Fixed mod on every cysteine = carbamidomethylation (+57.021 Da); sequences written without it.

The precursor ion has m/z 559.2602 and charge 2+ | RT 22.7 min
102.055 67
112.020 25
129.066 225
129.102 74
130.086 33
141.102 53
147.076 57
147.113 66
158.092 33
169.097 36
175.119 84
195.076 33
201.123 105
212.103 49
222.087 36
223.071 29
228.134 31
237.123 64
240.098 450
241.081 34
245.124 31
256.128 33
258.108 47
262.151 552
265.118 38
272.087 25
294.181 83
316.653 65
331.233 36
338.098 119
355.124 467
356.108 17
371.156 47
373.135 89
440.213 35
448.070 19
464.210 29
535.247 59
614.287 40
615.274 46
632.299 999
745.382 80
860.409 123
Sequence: EQDIPASDSR
How sure: 0.99
Calculated mass: 1116.5047 Da | Error: +1.0 ppm | Bond coverage: 7 of 9 | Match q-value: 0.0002 | From protein: Nitrate/nitrite binding protein NrtA (nrtA, P38043) | Protein's organism: Synechococcus elongatus | Observed mass: 1116.506 Da | Residues the ladder does not order: E1-Q2, S7-D8
Annotated peaks: y6 (632.30) | y2 (262.15) | b3-H2O (355.12) | b2-H2O (240.10) | y8 (860.41) | b3 (373.14) | y1 (175.12) | y7 (745.38) | a1 (102.06) | y6++ (316.65) | y5 (535.25) | internal PA-CO (141.10) | internal PASD (371.16) | b2 (258.11) | y6-NH3 (615.27) | y6-H2O (614.29) | internal PA (169.10) | b2-NH3 (241.08) | y1-NH3 (158.09) | internal PAS (256.13) | y2-NH3 (245.12) | y4 (464.21) | b3-NH3 (356.11)

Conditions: The sample was sourced from Synechococcus elongatus PCC 7942 = FACHB-805. Experimental condition: strain: PCC 7942; material: isolated thylakoid membranes; genotype: wild type; medium: BG11; treatment: growth light (40 µmol photons m-2 s-1); time: 14 days. Digest: trypsin. The instrument used was Q Exactive.